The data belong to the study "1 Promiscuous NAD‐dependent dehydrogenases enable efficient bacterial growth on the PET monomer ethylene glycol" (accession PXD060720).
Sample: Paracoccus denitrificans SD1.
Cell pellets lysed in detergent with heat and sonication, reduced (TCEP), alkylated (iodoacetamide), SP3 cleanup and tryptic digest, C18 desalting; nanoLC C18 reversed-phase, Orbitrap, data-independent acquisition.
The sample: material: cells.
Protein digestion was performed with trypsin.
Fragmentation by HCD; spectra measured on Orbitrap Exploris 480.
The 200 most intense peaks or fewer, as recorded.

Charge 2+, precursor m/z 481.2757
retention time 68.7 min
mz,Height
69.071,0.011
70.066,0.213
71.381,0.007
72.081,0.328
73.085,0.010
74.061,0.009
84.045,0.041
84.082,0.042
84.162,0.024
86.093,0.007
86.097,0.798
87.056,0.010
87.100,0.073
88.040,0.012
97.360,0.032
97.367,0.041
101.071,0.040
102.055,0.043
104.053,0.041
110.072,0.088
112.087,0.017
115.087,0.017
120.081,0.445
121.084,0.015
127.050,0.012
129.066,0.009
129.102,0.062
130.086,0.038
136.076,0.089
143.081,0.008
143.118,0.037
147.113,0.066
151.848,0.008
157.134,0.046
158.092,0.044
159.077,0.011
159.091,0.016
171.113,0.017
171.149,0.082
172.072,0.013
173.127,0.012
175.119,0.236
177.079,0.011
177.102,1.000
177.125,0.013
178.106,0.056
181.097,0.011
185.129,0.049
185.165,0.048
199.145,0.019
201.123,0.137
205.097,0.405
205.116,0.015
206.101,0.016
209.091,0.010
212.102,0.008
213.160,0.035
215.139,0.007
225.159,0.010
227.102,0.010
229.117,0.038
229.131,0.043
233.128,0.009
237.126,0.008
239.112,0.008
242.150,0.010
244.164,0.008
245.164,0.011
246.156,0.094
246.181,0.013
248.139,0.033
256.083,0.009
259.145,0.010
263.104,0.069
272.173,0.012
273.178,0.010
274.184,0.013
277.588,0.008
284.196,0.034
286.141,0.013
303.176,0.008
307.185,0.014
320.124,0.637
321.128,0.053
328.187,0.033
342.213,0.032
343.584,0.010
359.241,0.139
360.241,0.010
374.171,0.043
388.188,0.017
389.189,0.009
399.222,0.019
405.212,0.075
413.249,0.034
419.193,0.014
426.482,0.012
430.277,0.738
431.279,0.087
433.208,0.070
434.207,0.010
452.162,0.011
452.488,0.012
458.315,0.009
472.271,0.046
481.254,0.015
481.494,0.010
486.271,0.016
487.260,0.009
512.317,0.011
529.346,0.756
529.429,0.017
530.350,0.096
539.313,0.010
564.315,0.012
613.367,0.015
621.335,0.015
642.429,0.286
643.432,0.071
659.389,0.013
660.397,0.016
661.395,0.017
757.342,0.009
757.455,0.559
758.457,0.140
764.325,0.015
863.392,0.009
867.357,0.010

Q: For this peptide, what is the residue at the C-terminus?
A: Arginine, i.e. R.

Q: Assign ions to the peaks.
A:
175.119: y1 +R
246.156: y2 +A
359.241: y3 +I
430.277: y4 +A
529.346: y5 +V
642.429: y6 +L
757.455: y7 +D
205.097: b2 +GF
320.124: b3 +D
433.208: b4 +L
158.092: y1-NH3
229.131: y2-NH3
342.213: y3-NH3
413.249: y4-NH3
512.317: y5-NH3
177.102: a2
405.212: a4
472.271: parent-H2O++
143.118: int VA-CO
157.134: int AI-CO
171.113: int VA
185.129: int AI
185.165: int LV-CO
201.123: int DL-CO
213.160: int LV
229.117: int DL
263.104: int FD
284.196: int LVA
328.187: int DLV
399.222: int DLVA
72.081: immonium V
86.097: immonium L/I
88.040: immonium D
112.087: immonium R-NH3
120.081: immonium F
73.085: immonium V M+1
87.100: immonium L/I M+1
121.084: immonium F M+1
178.106: a2 M+1
206.101: b2 M+1
321.128: b3 M+1
360.241: y3 M+1
431.279: y4 M+1
434.207: b4 M+1
530.350: y5 M+1
643.432: y6 M+1
758.457: y7 M+1

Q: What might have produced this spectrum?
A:
1) GFDLVAIAR - near certain, 99%

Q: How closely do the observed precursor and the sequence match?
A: The error is -2.5 ppm, given a calculated m/z of 481.2769.